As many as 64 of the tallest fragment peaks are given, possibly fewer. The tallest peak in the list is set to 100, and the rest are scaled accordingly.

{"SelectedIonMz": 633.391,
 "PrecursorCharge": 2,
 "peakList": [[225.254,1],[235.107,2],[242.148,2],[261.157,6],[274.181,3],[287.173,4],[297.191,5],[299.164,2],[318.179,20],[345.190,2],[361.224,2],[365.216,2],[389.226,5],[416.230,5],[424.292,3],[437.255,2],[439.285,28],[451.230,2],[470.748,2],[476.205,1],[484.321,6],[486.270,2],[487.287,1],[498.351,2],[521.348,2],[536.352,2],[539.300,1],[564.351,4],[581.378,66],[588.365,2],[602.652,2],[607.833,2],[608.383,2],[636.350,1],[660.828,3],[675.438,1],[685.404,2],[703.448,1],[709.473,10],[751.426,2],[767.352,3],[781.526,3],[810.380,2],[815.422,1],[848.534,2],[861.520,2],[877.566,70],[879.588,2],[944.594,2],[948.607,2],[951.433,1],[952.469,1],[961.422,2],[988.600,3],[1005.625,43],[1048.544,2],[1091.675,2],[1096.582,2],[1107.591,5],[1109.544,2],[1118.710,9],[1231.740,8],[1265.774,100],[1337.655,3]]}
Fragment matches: 484.321 is y4, 581.378 is y5 +P, 709.473 is y6 +K, 877.566 is y8 +PA, 439.285 is y8 2+, 948.607 is y9 +A, 1005.625 is y10 +G, 1118.710 is y11 +L, 261.157 is b2 +FL, 318.179 is b3 +G, 389.226 is b4 +A, 486.270 is b5 +P, 685.404 is b7 +AK, 1091.675 is b11, 564.351 is y5-NH3, 988.600 is y10-NH3, 539.300 is b6-H2O, 361.224 is a4, 1265.774 is p, 297.191 is internal-PAK
Best match: FLGAPAKPPLVR
Probability correct: 99%
Next best: none
Mods: none; Calculated mass: 1264.7656 Da; Share of listed intensity explained: 80%; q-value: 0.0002; Protein's organism: Homo sapiens; Precursor neutral mass: 1264.767 Da; Residues the ladder does not order: P9-V11

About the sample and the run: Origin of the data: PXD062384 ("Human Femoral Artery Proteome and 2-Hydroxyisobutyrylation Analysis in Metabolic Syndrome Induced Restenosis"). The sample derives from Homo sapiens. Digestion of the proteins employed trypsin. Recorded on timsTOF Pro. Note that fragments of known charge are reported as if singly charged.